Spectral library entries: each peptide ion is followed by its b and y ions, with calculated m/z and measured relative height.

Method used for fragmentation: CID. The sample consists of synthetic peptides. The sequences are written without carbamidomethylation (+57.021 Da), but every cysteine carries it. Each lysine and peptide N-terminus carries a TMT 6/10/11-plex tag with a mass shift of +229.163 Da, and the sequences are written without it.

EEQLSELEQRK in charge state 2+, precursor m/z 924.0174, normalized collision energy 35
359.213 [21] [b1]; 376.276 [40] [y1]; 451.785 [2] [y5(2+)]; 488.255 [38] [b2]; 532.377 [6] [y2]; 559.822 [3] [y7(2+)]; 616.314 [56] [b3]; 660.435 [92] [y3];
680.393 [23] [y9(2+)]; 729.398 [39] [b4]; 736.383 [21] [b10(2+)]; 744.915 [100] [y10(2+)]; 789.478 [18] [y4]; 816.430 [24] [b5]; 902.562 [53] [y5]; 945.473 [44] [b6];
1031.605 [15] [y6]; 1058.557 [28] [b7]; 1118.637 [49] [y7]; 1187.599 [77] [b8]; 1231.721 [27] [y8]; 1315.658 [8] [b9]; 1359.779 [21] [y9]; 1471.759 [23] [b10];
1488.822 [20] [y10]

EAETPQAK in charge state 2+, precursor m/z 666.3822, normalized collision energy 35
359.213 [31] [b1]; 376.276 [35] [y1]; 387.240 [1] [y5(2+)]; 430.250 [18] [b2]; 447.313 [31] [y2]; 559.292 [100] [b3]; 575.371 [5] [y3]; 660.340 [57] [b4];
672.424 [79] [y4]; 757.393 [3] [b5]; 773.472 [71] [y5]; 885.452 [23] [b6]; 902.514 [16] [y6]; 956.489 [19] [b7]; 973.552 [46] [y7]

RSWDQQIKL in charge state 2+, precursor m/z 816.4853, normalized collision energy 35
386.271 [5] [b1]; 387.708 [1] [b4(2+)]; 473.303 [2] [b2]; 489.360 [17] [y2]; 515.767 [1] [b6(2+)]; 572.309 [1] [b7(2+)]; 602.444 [7] [y3]; 659.383 [4] [b3];
730.502 [7] [y4]; 750.938 [24] [b8(2+)]; 774.410 [100] [b4]; 858.561 [71] [y5]; 902.468 [3] [b5]; 973.588 [4] [y6]; 1030.527 [4] [b6]; 1143.611 [7] [b7];
1159.667 [3] [y7]; 1246.699 [9] [y8]

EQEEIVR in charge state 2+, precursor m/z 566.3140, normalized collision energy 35
175.119 [25] [y1]; 258.661 [2] [y4(2+)]; 274.187 [4] [y2]; 359.213 [20] [b1]; 387.271 [50] [y3]; 487.271 [13] [b2]; 516.314 [48] [y4]; 616.314 [51] [b3];
645.357 [6] [y5]; 745.357 [100] [b4]; 773.415 [28] [y6]; 858.441 [85] [b5]; 957.509 [68] [b6]

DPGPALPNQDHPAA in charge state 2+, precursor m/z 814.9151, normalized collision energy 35
258.145 [7] [y3]; 345.197 [52] [b1]; 395.204 [6] [y4]; 442.250 [2] [b2]; 499.271 [8] [b3]; 510.231 [2] [y5]; 517.257 [2] [y10(2+)]; 565.783 [1] [y11(2+)];
594.294 [1] [y12(2+)]; 638.289 [4] [y6]; 642.820 [4] [y13(2+)]; 667.361 [23] [b5]; 686.346 [100] [b11(2+)]; 734.873 [11] [b12(2+)]; 752.332 [13] [y7]; 770.391 [48] [b13(2+)];
780.445 [96] [b6]; 849.385 [41] [y8]; 877.498 [2] [b7]; 962.469 [8] [y9]; 991.541 [8] [b8]; 1033.506 [1] [y10]; 1119.600 [8] [b9]; 1130.559 [6] [y11];
1187.580 [1] [y12]; 1234.627 [44] [b10]; 1284.633 [56] [y13]; 1371.685 [17] [b11]

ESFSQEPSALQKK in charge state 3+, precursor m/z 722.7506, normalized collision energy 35
359.213 [12] [b1]; 367.270 [4] [y2(2+)]; 376.276 [14] [y1]; 431.300 [10] [y3(2+)]; 446.245 [8] [b2]; 487.842 [10] [y4(2+)]; 523.360 [7] [y5(2+)]; 566.876 [3] [y6(2+)];
593.313 [14] [b3]; 615.403 [100] [y7(2+)]; 680.345 [22] [b4]; 733.534 [11] [y2]; 743.953 [4] [y9(2+)]; 787.469 [21] [y10(2+)]; 808.404 [16] [b5]; 861.004 [7] [y11(2+)];
861.592 [21] [y3]; 895.988 [25] [b12(2+)]; 904.520 [37] [y12(2+)]; 937.446 [60] [b6]; 974.676 [8] [y4]; 1045.713 [3] [y5]; 1121.531 [3] [b8]; 1132.745 [4] [y6];
1192.568 [5] [b9]; 1229.798 [12] [y7]; 1305.652 [3] [b10]; 1358.841 [1] [y8]; 1433.711 [1] [b11]

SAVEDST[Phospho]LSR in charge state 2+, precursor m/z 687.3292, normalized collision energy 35
262.151 [10] [y2]; 317.202 [3] [b1]; 375.235 [25] [y3]; 379.658 [2] [y6(2+)]; 388.239 [5] [b2]; 487.308 [8] [b3]; 529.232 [2] [y9(2+)]; 556.249 [3] [y4];
616.350 [20] [b4]; 643.281 [37] [y5]; 731.377 [100] [b5]; 758.308 [6] [y6]; 818.409 [6] [b6]; 887.351 [3] [y7]; 986.419 [2] [y8]; 999.423 [2] [b7];
1057.456 [3] [y9]; 1112.507 [2] [b8]; 1199.539 [2] [b9]

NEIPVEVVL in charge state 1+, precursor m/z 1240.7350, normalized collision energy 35
473.256 [38] [b2]; 558.350 [8] [y5]; 586.340 [86] [b3]; 655.403 [4] [y6]; 683.393 [4] [b4]; 768.487 [2] [y7]; 782.461 [19] [b5]; 911.504 [51] [b6];
1010.572 [87] [b7]; 1109.640 [100] [b8]

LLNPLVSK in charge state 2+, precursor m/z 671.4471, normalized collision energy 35
343.254 [36] [b1]; 376.276 [10] [y1]; 456.338 [40] [b2]; 463.308 [40] [y2]; 562.376 [19] [y3]; 570.381 [83] [b3]; 675.460 [5] [y4]; 772.513 [100] [y5];
780.518 [17] [b5]; 879.586 [25] [b6]; 886.556 [48] [y6]; 966.619 [7] [b7]; 999.640 [36] [y7]

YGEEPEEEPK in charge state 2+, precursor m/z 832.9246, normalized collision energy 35
376.276 [32] [y1]; 393.234 [14] [b1]; 430.732 [2] [y5(2+)]; 450.255 [6] [b2]; 473.328 [100] [y2]; 579.298 [40] [b3]; 602.371 [21] [y3]; 608.301 [2] [y8(2+)];
636.811 [5] [y9(2+)]; 708.340 [97] [b4]; 731.414 [25] [y4]; 805.393 [23] [b5]; 860.456 [8] [y5]; 934.436 [22] [b6]; 957.509 [98] [y6]; 1063.478 [37] [b7];
1086.552 [19] [y7]; 1192.521 [85] [b8]; 1215.594 [3] [y8]; 1272.616 [20] [y9]; 1289.573 [5] [b9]